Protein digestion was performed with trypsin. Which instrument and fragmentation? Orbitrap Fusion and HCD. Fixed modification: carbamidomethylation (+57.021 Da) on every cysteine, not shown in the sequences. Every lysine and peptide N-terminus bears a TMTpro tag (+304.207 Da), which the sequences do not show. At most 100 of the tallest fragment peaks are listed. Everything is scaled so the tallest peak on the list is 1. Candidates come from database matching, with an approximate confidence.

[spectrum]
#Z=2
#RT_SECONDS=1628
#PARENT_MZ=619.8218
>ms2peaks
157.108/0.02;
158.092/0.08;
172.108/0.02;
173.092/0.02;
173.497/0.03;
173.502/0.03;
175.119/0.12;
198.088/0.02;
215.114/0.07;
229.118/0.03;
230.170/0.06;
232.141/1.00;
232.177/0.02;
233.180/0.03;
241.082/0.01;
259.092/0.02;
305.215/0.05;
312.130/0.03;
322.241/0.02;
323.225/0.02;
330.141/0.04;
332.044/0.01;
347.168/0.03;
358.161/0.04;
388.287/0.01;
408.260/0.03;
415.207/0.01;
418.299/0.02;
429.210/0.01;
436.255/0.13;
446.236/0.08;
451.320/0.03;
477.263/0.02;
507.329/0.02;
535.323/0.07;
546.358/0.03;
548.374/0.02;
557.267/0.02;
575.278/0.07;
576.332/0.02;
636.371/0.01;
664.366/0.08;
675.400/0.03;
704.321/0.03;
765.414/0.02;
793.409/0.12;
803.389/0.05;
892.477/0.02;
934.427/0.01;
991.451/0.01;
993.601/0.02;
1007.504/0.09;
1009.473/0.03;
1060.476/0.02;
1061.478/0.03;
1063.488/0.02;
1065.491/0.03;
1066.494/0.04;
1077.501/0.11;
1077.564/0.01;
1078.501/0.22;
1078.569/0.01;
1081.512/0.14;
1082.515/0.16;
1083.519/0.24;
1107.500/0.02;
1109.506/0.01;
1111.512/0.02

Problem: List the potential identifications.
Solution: {"MVEEVDGR": "confident, 99%"}

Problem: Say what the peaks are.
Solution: 157.108 y1-18 | 158.092 y1-17 | 175.119 y1 | 215.114 y2-17 | 229.118 int. VE | 232.141 y2 | 241.082 int. EE-18 | 259.092 int. EE | 305.215 tag ion | 330.141 y3-17 | 347.168 y3 | 358.161 int. VEE | 408.260 a1 | 429.210 y4-17 | 436.255 b1 | 446.236 y4 | 507.329 a2 | 535.323 b2 | 557.267 y5-18 | 575.278 y5 | 636.371 a3 | 664.366 b3 | 704.321 y6 | 765.414 a4 | 793.409 b4 | 803.389 y7 | 892.477 b5 | 1007.504 b6